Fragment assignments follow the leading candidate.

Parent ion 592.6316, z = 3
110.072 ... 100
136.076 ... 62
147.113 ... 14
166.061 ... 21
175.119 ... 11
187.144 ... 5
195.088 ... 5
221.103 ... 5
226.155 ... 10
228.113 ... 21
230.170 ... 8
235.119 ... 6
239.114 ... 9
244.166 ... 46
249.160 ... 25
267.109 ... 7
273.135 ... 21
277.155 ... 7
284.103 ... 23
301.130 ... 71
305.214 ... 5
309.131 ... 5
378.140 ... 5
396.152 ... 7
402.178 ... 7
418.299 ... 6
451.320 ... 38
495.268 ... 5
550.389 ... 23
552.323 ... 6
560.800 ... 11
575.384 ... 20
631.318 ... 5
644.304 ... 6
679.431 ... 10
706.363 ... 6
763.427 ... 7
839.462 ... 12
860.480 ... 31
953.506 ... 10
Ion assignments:
451.32,y(1)
550.39,y(2)
679.43,y(3)
839.46,y(4)
953.51,y(5)
631.32,y(8)²⁺
301.13,b(2)
402.18,b(3)
273.14,a(2)
195.09,internal-GH
221.10,internal-HT-H2O
239.11,internal-HT
309.13,internal-NGH
110.07,Imm-H
136.08,Imm-Y
305.21,tag ion
Top candidate: YHTINGHNC(cam)EVK(tmtpro), secure, 99%
Modifications: carbamidomethylation on C9 and a TMTpro tag on K12; Elemental formula: C70[13C]7H119N21[15N]2O23S; Monoisotopic mass: 1774.8745 Da; Mass error: -0.9 ppm; Backbone bonds with an ion: 8 of 11; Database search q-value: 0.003; Source protein: Heterogeneous nuclear ribonucleoprotein A3 (HNRNPA3, P51991); Location: 188-199; Observed mass: 1774.873 Da; Residues the ladder does not order: Y1-H2, N5-H7

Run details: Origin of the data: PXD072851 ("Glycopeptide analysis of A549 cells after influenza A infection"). The digesting enzyme was trypsin. Fragmentation mode: HCD.